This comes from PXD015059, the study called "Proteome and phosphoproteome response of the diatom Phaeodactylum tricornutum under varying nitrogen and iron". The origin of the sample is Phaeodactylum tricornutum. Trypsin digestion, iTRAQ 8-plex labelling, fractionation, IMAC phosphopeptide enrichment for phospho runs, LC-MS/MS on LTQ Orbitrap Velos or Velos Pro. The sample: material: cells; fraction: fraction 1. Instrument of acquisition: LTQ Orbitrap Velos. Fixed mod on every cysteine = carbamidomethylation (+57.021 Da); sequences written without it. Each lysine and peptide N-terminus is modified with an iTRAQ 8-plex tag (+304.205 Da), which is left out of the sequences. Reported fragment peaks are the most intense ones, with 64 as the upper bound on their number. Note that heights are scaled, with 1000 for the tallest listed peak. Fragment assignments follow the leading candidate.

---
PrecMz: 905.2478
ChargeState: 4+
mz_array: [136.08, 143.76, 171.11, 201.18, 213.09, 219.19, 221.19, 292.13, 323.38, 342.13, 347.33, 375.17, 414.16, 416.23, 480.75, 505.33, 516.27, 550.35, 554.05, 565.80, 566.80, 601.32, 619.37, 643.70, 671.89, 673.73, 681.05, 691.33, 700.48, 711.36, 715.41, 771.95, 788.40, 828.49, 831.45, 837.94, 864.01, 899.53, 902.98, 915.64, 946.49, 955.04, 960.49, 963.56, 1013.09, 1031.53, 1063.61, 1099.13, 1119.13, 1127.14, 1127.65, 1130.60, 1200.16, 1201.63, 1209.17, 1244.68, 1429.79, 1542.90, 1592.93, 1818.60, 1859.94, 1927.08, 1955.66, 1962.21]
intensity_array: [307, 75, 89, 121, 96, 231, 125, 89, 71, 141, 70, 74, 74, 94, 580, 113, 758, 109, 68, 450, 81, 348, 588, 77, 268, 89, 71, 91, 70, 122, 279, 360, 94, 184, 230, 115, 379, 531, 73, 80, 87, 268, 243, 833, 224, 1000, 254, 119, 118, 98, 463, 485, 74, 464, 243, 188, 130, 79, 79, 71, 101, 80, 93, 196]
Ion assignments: 550.35 -> y4++, 671.89 -> y7++, 1429.79 -> y8, 715.41 -> y8++, 1542.90 -> y9, 771.95 -> y9++, 828.49 -> y10++, 864.01 -> y11++, 899.53 -> y12++, 963.56 -> y13++, 1013.09 -> y14++, 1063.61 -> y15++, 1099.13 -> y16++, 1127.65 -> y17++, 1209.17 -> y18++, 1244.68 -> y19++, 505.33 -> b2, 619.37 -> b3, 831.45 -> b5, 960.49 -> b6, 1031.53 -> b7, 1130.60 -> b8, 1201.63 -> b9, 955.04 -> y13-NH3++, 1119.13 -> y17-NH3++, 1200.16 -> y18-H2O++, 171.11 -> internal AV, 213.09 -> internal PD, 292.13 -> internal AYG, 342.13 -> internal PDE, 136.08 -> imm Y
Best candidate: SINPDEAVAYGATVQAAILSGADKSEK
Confidence in the match: almost certain, 99%
Mods: only the fixed ones | Calculated mass: 3616.9716 Da | Intensity explained: 65% | Cleavages seen: 19 of 26 | Residues whose order the peaks leave open: S1-I2, P4-D5, G21-D23, K24-K27